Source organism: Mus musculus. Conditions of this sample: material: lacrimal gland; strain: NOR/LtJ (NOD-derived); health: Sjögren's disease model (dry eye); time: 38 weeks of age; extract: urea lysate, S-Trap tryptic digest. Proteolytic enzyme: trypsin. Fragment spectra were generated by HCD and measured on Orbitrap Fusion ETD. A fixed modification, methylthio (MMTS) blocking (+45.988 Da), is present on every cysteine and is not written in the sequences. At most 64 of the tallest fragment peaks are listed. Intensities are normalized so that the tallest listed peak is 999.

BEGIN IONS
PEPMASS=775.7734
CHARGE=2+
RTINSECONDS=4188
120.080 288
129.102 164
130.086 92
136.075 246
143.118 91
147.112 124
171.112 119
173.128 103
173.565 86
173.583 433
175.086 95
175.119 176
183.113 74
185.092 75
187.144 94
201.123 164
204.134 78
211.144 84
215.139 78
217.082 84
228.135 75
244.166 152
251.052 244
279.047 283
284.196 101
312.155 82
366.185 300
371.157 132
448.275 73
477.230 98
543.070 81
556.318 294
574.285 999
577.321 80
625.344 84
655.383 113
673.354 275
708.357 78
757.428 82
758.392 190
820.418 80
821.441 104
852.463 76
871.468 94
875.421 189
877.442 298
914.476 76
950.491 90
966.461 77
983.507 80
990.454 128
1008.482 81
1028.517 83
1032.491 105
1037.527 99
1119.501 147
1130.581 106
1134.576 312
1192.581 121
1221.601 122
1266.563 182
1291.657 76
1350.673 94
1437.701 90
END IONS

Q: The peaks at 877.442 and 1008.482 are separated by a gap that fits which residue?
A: The peaks are 131.040 apart, matching methionine (M) with residue mass 131.040.

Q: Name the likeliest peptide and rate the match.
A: CECDMGFVPSADGK
Confidence: 99%
Close rivals: none in contention

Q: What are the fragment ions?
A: 574.285 = y6+, 877.442 = y9+, 120.080 = imm F, 279.047 = b2+, 673.354 = y7+, 251.052 = a2+, 129.102 = y1-H2O+, 371.157 = internal-PSAD, 147.112 = y1+, 477.230 = y5+, 130.086 = y1-NH3+, 1008.482 = y10+, 543.070 = b4+, 820.418 = y8+, 204.134 = y2+

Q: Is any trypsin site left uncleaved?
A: None present.

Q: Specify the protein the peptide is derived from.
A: Fibrillin-1 (Fbn1, Q61554), residues 1431 to 1444.